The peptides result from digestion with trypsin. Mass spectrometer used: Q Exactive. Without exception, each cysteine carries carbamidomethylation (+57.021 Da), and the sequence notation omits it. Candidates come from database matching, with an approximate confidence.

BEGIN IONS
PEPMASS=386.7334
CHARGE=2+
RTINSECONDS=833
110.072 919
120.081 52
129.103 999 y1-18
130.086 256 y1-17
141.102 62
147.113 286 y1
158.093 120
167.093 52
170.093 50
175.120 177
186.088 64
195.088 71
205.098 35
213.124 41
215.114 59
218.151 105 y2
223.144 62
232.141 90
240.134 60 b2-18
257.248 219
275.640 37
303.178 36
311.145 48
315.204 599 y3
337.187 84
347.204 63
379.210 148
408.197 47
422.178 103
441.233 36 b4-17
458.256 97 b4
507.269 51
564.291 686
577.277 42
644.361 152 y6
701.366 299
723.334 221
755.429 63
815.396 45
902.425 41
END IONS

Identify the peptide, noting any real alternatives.
KESIPAK (prob. 99%)
Probable second peptide in the scan: KQSGGHGQFGR, 3+, precursor 386.87. Ions: y1 175.120, y2 232.141, y3 379.210, y4 507.269, y5 564.291, y8 815.396, y9 902.425